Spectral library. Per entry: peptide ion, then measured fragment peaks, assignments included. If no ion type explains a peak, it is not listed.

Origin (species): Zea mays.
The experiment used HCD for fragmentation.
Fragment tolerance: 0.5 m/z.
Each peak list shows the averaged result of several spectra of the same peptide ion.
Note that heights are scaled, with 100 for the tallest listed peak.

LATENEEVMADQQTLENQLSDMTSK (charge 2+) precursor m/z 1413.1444
234.16 20 y2+
335.27 34 y3+
466.36 36 y4+
581.35 36 y5+
640.44 17 b6-H2O+
641.41 18 b6-NH3+
650.30 19 y6-H2O+
658.40 28 b6+
668.32 77 y6+
669.36 24 y6+ M+1
769.50 38 b7-H2O+
781.48 51 y7+
782.58 14 y7+ M+1
787.49 31 b7+
868.54 36 b8-H2O+
886.42 31 b8+
909.58 32 y8+
999.63 15 b9-H2O+
1023.55 100 y9+
1024.64 25 y9+ M+1
1152.60 73 y10+
1153.58 16 y10+ M+1
1265.66 44 y11+
1266.69 20 y11+ M+1
1366.79 52 y12+
1477.70 27 y13-NH3+
1494.88 19 y13+
1605.87 36 y14-NH3+
1622.87 23 y14+
1737.87 55 y15+
1738.95 17 y15+ M+1
1808.87 50 y16+
1809.88 16 y16+ M+1
ID confidence: high